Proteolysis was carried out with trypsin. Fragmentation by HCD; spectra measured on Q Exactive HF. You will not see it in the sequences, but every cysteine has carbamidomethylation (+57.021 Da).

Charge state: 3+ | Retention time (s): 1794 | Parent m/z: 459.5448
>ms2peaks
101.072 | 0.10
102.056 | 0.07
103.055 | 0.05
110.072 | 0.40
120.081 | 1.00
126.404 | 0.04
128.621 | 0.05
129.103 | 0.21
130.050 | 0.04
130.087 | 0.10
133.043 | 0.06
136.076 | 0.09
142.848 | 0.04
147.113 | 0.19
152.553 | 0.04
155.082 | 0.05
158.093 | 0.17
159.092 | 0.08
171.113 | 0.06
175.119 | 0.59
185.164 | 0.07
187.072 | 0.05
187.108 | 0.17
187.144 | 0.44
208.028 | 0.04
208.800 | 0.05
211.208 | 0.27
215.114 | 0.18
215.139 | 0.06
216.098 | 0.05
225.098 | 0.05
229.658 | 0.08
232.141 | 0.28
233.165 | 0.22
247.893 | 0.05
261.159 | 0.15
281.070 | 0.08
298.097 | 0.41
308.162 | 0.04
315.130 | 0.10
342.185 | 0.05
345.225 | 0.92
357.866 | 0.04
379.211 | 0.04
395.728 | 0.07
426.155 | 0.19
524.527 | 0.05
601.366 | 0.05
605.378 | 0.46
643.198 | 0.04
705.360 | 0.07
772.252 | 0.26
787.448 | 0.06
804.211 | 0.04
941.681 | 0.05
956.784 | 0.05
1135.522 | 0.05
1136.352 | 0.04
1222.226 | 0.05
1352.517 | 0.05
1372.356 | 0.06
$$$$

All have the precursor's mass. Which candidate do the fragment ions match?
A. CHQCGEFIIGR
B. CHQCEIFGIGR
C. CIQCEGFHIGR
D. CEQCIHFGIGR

Choice A (CHQCGEFIIGR).

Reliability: 99%
What each peak is: immonium Q at 101.072, immonium E at 102.056, immonium H at 110.072, immonium F at 120.081, a1 at 133.043, y1-NH3 at 158.093, int(IG) at 171.113, y1 at 175.119, int(GE) at 187.072, y2-NH3 at 215.114, y4++ at 229.658, y2 at 232.141, int(FI-CO) at 233.165, int(FI) at 261.159, b2 at 298.097, y3 at 345.225, b3 at 426.155, y5 at 605.378, b6 at 772.252